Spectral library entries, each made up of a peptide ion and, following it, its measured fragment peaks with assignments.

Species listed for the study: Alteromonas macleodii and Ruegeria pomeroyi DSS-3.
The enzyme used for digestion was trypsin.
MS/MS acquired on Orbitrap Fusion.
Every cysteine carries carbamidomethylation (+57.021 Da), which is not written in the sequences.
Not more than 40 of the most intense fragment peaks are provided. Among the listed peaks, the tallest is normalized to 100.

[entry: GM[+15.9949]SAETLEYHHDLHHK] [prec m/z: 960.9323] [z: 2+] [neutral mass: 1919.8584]
#m/e,rel. int. %,ion
152.057,52,
175.118,17,
205.064,10,b2
208.071,20,
232.083,9,
266.161,35,y2-18
274.085,8,b3-18
275.125,8,
284.172,45,y2
292.095,9,b3
306.049,47,
312.049,22,
330.059,24,
348.069,28,
360.223,10,
410.027,10,
421.229,23,y3
428.037,9,
503.234,11,internal HHDL
524.058,8,
534.313,29,y4
600.297,8,
604.025,10,
619.346,9,
640.296,8,
649.343,9,y5
656.870,100,
786.397,31,y6
864.888,8,
865.385,17,
919.935,9,
923.459,25,y7
928.939,62,parent-64(2+)
1086.514,28,y8
1208.542,8,
1215.565,18,y9
1323.545,15,
1328.648,20,y10
1429.714,16,y11
1573.701,23,b14-64
Reliability: 0.99

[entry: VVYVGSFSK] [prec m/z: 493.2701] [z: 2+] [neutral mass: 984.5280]
#m/e,rel. int. %,ion
157.133,43,
158.092,7,
159.113,54,
171.149,100,a2
173.128,7,
175.119,33,
183.113,8,
185.128,27,
185.164,16,
187.107,11,
199.144,35,b2
201.123,13,
209.103,8,
215.138,8,
216.134,8,y2-18
223.107,11,
234.144,21,y2
235.144,33,
256.165,14,
263.138,13,y5(2+)
322.187,12,
381.212,16,y3
418.241,20,
468.244,9,y4
513.317,12,
525.267,50,y5
531.327,21,
588.308,7,
624.335,25,y6
642.360,15,
660.367,20,
671.309,16,
731.403,24,
755.442,11,
774.410,13,
784.396,19,
787.397,53,y7
799.321,36,
802.440,55,
886.472,8,y8
Reliability: 0.99

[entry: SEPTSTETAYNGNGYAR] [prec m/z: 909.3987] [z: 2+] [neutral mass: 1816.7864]
#m/e,rel. int. %,ion
171.077,21,
171.113,68,internal PT-28
175.119,37,y1
181.097,31,internal PT-18
189.087,41,a2
192.077,22,
199.108,91,internal PT
216.087,28,
217.082,32,b2
261.155,31,
268.129,63,
286.140,24,a3
351.167,23,
369.176,28,
371.193,20,
392.195,32,y3-17
466.243,47,y4
516.230,30,internal PTSTE
539.265,34,
599.269,19,y11-18(2+)
637.305,67,y6
751.347,60,y7
752.339,55,
792.858,24,
801.362,29,y15(2+)
801.858,55,y15(2+) iso1
914.409,90,y8
915.404,95,
985.447,71,y9
1086.494,100,y10
1215.538,55,y11
1216.534,59,y11 iso1
1316.588,52,y12
1317.581,56,y12 iso1
1403.617,68,y13
1404.612,89,y13 iso1
1504.657,23,y14
1505.654,28,y14 iso1
1601.700,22,
1602.721,32,
Reliability: 0.99

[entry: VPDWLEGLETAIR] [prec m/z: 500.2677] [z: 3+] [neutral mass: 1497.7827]
#m/e,rel. int. %,ion
157.133,14,internal AI-28
158.092,14,y1-17
159.091,16,imm W
173.092,5,internal TA
175.119,63,y1
185.092,7,internal PD-28
185.128,6,internal AI
187.071,4,internal EG
197.129,5,b2
213.087,29,internal PD
243.133,4,internal LE
246.156,23,
246.178,4,
251.150,4,
271.175,6,y2-17
272.175,7,
277.158,5,
288.203,29,y2
312.153,5,b3
342.215,4,y3-17
359.239,40,y3
361.181,5,
397.209,4,
399.166,39,internal PDW
456.292,12,
460.287,100,y4
470.239,11,a4
484.257,7,
498.236,5,b4
512.250,22,internal PDWL
544.323,5,
571.318,45,y5-18
583.317,5,
589.330,83,y5
641.288,4,internal PDWLE
698.316,7,internal PDWLEG
741.421,7,y7-18
759.433,16,y7
769.394,5,
797.378,21,b7
Reliability: 0.99

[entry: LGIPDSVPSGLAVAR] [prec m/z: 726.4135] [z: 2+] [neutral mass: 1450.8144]
#m/e,rel. int. %,ion
171.113,5,b2
175.119,3,y1
185.092,4,internal PS
213.087,13,internal PD
218.150,2,
239.175,2,
242.149,2,internal GLA
246.156,2,y2
282.108,13,internal PDS-18
284.196,4,b3
300.118,23,internal PDS
353.181,9,
371.192,12,internal SVPS
381.176,13,
385.729,3,y8(2+)
399.187,10,internal PDSV
416.261,2,y4
426.233,2,internal PSGLA
464.260,1,
473.308,2,
525.302,1,internal PSGLAV
551.281,3,
569.289,2,
575.813,2,y12-18(2+)
584.819,8,y12(2+)
586.367,2,y6
588.334,1,
673.398,4,y7
701.417,1,
752.439,2,y8-18
753.429,2,y8-17
770.450,100,y8
869.518,6,y9
927.513,3,
956.550,14,y10
984.533,4,
1071.577,8,y11
1099.560,4,
1168.630,30,y12
1170.616,5,
Reliability: 0.99